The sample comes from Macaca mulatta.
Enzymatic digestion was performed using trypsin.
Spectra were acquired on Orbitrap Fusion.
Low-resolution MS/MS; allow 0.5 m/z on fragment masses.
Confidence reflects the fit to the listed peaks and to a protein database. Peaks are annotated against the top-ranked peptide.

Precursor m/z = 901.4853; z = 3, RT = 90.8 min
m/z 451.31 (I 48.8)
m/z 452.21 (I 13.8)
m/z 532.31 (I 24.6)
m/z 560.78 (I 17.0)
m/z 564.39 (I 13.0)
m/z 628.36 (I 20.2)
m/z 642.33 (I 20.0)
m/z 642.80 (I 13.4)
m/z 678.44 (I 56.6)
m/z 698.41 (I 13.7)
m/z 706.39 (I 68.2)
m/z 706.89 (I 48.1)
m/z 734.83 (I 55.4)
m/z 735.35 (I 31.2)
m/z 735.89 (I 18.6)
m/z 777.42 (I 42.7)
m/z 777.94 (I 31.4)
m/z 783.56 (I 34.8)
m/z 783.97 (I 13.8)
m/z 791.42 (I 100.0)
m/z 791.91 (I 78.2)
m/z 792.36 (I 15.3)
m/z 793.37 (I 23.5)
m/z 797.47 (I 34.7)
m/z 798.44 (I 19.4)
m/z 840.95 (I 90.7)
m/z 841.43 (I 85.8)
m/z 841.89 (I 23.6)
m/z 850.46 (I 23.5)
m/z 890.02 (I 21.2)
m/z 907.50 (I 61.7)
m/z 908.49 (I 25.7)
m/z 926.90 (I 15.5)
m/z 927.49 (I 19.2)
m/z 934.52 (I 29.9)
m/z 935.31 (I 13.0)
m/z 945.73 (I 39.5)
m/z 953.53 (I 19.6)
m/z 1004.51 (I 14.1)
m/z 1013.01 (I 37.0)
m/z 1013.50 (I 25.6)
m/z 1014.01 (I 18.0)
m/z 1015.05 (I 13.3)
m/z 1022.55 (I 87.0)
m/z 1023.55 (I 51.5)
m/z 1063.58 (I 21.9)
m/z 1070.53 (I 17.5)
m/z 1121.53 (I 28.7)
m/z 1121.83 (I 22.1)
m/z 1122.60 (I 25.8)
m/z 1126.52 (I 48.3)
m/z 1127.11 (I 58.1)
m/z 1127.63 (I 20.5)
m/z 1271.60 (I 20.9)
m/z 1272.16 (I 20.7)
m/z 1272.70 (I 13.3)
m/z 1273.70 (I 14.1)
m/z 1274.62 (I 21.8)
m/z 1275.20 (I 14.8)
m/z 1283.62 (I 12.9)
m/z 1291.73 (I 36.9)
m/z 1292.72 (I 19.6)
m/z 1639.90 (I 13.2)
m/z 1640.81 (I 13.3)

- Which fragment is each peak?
  - y1, 451.31
- y2, 564.39
- y3, 678.44
- y4, 793.37
- y5, 850.46
- y6, 907.50
- y7, 1022.55
- y8, 1121.53
- y10, 1291.73
- y13, 1639.90
- y15++, 953.53
- b3, 698.41
- b4, 797.47
- b5, 934.52
- b6, 1063.58
- b6++, 532.31
- b7++, 560.78
- b8, 1283.62
- b8++, 642.33
- b9++, 706.39
- b10++, 734.83
- b11++, 791.42
- b12++, 840.95
- b14++, 926.90
- b16++, 1013.01
- b18++, 1126.52
- y10-H2O, 1273.70
- y1 M+1, 452.21
- b4 M+1, 798.44
- y6 M+1, 908.49
- y7 M+1, 1023.55
- y10 M+1, 1292.72
- y13 M+1, 1640.81

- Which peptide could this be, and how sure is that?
  [+304.2071]-VFFVHEGYQGLVDGGDNIK[+304.2071] (99%)

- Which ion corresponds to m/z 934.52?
  The ion observed at m/z 934.52 is b5. It represents the first 5 residues (VFFVH), charge 1+.

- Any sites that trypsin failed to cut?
  None.

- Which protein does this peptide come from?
  ATP-dependent 6-phosphofructokinase (PFKM, F6WXS8), residues 119 to 137.

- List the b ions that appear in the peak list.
  b3, b4, b5, b6, b7, b8, b9, b10, b11, b12, b14, b16 and b18.